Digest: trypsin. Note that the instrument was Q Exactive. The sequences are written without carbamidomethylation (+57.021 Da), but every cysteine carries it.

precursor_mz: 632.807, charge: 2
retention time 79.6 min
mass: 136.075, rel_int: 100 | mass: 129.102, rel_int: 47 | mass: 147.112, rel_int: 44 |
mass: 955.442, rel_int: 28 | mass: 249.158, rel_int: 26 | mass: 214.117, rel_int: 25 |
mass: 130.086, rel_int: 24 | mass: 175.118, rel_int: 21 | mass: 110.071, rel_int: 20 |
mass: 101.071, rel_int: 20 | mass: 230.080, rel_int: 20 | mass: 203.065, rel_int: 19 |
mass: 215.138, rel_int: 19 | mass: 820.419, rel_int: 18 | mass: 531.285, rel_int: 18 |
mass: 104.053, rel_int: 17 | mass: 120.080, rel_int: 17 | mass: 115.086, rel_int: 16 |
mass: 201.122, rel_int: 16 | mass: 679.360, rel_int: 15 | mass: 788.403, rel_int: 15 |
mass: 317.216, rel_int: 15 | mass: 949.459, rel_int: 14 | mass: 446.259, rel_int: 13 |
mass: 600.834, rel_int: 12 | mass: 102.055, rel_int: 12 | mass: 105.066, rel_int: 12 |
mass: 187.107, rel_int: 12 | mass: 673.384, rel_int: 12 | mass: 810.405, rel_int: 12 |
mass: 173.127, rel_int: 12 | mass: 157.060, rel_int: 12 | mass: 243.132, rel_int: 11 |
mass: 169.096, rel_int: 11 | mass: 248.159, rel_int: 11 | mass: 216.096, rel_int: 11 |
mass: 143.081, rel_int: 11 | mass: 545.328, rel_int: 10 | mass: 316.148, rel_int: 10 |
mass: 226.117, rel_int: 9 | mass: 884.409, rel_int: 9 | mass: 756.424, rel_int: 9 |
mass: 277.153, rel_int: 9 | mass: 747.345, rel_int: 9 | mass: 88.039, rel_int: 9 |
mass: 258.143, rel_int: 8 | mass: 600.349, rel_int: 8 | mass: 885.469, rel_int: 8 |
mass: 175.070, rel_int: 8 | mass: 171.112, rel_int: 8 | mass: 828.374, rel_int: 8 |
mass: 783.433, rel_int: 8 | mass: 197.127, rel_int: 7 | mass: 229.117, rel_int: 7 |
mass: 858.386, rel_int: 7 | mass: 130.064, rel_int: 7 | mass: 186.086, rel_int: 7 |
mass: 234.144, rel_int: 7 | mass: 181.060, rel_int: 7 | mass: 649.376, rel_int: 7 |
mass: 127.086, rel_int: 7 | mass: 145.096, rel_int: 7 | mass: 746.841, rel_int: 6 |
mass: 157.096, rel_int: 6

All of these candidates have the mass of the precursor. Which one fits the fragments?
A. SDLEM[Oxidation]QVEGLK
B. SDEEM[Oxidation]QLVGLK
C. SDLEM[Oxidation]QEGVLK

Final answer: A, SDLEM[Oxidation]QVEGLK.

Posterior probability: 0.99
Explained peaks: y1-18 at 129.102 | y1 at 147.112 | y1-17 at 130.086 | imm(Q) at 101.071 | b2 at 203.065 | y7 at 820.419 | imm(M) at 104.053 | y3 at 317.216 | y8 at 949.459 | y4 at 446.259 | imm(E) at 102.055 | y6 at 673.384 | y5 at 545.328 | b3 at 316.148 | y7-64 at 756.424 | imm(D) at 88.039 | y8-64 at 885.469 | a2 at 175.070